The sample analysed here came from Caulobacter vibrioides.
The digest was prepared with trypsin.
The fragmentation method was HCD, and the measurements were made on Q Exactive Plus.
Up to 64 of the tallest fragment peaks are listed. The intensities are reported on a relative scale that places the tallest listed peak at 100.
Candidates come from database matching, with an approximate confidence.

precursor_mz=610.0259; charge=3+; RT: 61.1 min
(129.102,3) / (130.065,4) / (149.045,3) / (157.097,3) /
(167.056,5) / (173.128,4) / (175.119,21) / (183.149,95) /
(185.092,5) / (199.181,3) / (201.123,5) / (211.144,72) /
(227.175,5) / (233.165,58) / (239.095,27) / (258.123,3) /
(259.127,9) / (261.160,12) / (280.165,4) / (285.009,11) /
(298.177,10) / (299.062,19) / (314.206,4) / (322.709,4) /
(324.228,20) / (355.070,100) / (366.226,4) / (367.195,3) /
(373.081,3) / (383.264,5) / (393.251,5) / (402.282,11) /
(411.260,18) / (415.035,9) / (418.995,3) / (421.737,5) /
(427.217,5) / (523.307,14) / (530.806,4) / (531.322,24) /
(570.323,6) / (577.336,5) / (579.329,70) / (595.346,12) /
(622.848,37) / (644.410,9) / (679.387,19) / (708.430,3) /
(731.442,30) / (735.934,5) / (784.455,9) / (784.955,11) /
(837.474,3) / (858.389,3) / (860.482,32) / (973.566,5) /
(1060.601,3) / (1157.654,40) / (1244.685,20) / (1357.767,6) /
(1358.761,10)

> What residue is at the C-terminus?
The residue is arginine (R).

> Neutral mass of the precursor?
Result 1827.056 Da; calc: (m/z − 1.00728) × 3.

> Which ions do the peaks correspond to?
m/z 175.119: y1
m/z 402.282: y3
m/z 531.322: y4
m/z 644.410: y5
m/z 322.709: y5 2+
m/z 731.442: y6
m/z 366.226: y6 2+
m/z 860.482: y7
m/z 973.566: y8
m/z 1060.601: y9
m/z 530.806: y9 2+
m/z 1157.654: y10
m/z 579.329: y10 2+
m/z 1244.685: y11
m/z 622.848: y11 2+
m/z 1357.767: y12
m/z 679.387: y12 2+
m/z 735.934: y13 2+
m/z 784.455: y14 2+
m/z 523.307: y14 3+
m/z 261.160: b2
m/z 421.737: y7-H2O 2+
m/z 570.323: y10-H2O 2+
m/z 233.165: a2
m/z 157.097: int. SP-CO
m/z 173.128: int. LS-CO
m/z 183.149: int. PL-CO
m/z 185.092: int. SP
m/z 199.181: int. LL-CO
m/z 201.123: int. LS
m/z 211.144: int. PL
m/z 227.175: int. LL
m/z 280.165: int. LSP-H2O
m/z 298.177: int. LSP
m/z 314.206: int. LLS
m/z 324.228: int. PLL
m/z 411.260: int. PLLS
m/z 427.217: int. PSIE
m/z 595.346: int. PLLSPS
m/z 784.955: y14 2+ iso1

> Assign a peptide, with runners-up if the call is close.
{"LFPLLSPSIESIEVKR": "near certain"}